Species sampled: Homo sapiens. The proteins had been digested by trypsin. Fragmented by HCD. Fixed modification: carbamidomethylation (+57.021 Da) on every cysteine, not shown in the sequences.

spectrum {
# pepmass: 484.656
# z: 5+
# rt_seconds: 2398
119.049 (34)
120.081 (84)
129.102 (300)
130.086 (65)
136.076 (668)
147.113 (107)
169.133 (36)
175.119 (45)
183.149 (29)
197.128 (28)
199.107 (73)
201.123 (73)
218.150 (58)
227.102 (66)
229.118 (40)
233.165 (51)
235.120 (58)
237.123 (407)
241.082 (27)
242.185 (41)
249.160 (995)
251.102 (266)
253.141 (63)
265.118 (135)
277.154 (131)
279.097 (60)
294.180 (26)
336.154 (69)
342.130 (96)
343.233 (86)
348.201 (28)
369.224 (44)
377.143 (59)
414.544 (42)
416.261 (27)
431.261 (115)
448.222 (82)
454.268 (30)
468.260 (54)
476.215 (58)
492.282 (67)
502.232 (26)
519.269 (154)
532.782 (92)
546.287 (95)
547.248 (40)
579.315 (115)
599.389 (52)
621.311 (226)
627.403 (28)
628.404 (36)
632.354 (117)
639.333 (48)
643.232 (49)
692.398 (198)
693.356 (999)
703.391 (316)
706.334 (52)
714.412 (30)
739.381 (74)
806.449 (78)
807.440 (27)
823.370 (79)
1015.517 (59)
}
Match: IKPHLMSQELPEDWDKQPVK picked at isotope +1 (0.90)
Modified residues: none; Formula: C109H172N28O32S; Matched intensity: 35%; Bond coverage: 10 of 19; Measured neutral mass: 2418.244 Da (M+1 peak)
Assignments:
147.113  y1
343.233  y3
599.389  y5
714.412  y6
1015.517  y8
621.311  y10^2
414.544  y10^3
242.185  b2
197.128  b5^3
468.260  b8^2
532.782  b9^2
129.102  y1-H2O
130.086  y1-NH3
454.268  y4-NH3
703.391  b6-NH3
693.356  b12-H2O^2
342.130  internal PED
348.201  internal PHL
643.232  internal PEDWD